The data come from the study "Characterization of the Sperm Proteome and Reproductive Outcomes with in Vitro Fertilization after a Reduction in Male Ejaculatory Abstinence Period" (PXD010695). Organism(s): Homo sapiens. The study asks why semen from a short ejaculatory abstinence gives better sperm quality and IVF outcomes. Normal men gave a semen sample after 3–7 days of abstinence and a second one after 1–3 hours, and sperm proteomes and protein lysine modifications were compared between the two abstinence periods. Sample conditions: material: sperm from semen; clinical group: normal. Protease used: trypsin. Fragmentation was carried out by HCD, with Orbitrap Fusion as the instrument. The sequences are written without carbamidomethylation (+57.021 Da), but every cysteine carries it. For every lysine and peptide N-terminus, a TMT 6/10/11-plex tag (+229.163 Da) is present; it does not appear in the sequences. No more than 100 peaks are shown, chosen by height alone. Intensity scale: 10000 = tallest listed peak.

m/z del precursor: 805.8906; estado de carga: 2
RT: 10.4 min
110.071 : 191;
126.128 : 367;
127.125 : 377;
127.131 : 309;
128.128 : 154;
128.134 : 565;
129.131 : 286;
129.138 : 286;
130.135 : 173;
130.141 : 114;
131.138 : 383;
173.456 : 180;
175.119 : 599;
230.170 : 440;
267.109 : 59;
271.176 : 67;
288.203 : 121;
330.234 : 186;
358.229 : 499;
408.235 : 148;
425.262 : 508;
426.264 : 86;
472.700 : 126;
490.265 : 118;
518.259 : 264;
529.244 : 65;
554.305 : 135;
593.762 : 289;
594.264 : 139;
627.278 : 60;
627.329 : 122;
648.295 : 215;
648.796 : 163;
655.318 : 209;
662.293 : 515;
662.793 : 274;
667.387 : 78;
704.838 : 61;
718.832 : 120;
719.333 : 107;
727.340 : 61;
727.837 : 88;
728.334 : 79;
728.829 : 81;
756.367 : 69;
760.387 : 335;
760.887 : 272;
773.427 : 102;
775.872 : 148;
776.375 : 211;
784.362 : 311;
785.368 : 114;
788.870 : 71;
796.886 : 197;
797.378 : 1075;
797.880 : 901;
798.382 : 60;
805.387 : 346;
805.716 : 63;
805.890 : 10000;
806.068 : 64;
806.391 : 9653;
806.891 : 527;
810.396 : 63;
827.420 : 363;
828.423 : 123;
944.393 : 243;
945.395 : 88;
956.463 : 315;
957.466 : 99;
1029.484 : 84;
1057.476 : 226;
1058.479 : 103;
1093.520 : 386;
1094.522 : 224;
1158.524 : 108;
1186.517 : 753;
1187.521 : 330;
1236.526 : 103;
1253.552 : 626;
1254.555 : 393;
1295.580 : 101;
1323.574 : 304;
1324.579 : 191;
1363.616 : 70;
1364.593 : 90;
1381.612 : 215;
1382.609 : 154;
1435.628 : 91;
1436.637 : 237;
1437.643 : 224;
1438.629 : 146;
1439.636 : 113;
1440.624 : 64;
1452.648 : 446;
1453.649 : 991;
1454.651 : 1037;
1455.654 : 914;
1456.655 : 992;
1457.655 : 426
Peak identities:
* 110.071 = immonium H
* 126.128 = tag reporter
* 127.125 = tag reporter
* 127.131 = tag reporter
* 128.128 = tag reporter
* 128.134 = tag reporter
* 129.131 = tag reporter
* 129.138 = tag reporter
* 130.135 = tag reporter
* 130.141 = tag reporter
* 131.138 = tag reporter
* 175.119 = y1
* 230.170 = cleaved tag
* 267.109 = int. HE
* 271.176 = y2-NH3
* 288.203 = y2
* 330.234 = a1
* 358.229 = b1
* 408.235 = y3-NH3
* 425.262 = y3
* 426.264 = y3 13C
* 472.700 = b5++
* 490.265 = a2
* 518.259 = b2
* 529.244 = b6++
* 554.305 = y4
* 593.762 = b7++
* 594.264 = b7++ 13C
* 627.278 = y9++
* 627.329 = a3
* 655.318 = b3
* 662.293 = b8++
* 662.793 = b8++ 13C
* 667.387 = y5
* 718.832 = b9++
* 719.333 = b9++ 13C
* 756.367 = a4
* 784.362 = b4
* 785.368 = b4 13C
* 796.886 = parent-H2O++
* 797.378 = parent-NH3++
* 797.880 = parent-NH3++ 13C
* 798.382 = parent-NH3++ 13C2
* 805.890 = parent++
* 806.391 = parent++ 13C
* 806.891 = parent++ 13C2
* 810.396 = y6-NH3
* 827.420 = y6
* 828.423 = y6 13C
* 944.393 = b5
* 945.395 = b5 13C
* 956.463 = y7
* 957.466 = y7 13C
* 1029.484 = a6
* 1057.476 = b6
* 1058.479 = b6 13C
* 1093.520 = y8
* 1094.522 = y8 13C
* 1158.524 = a7
* 1186.517 = b7
* 1187.521 = b7 13C
* 1236.526 = y9-NH3
* 1253.552 = y9
* 1254.555 = y9 13C
* 1295.580 = a8
* 1323.574 = b8
* 1324.579 = b8 13C
Sequences that fit:
1. QCHECIEHIR (99%)
PTMs: only the fixed ones
Formula: C63[13C]4H108N21[15N]O20S2
Bond coverage: 9 of 9
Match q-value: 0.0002
From protein: Probable serine carboxypeptidase CPVL (CPVL, Q9H3G5)
Position in protein: 270-279
Organism: Homo sapiens
Order not fixed by the main ion series: none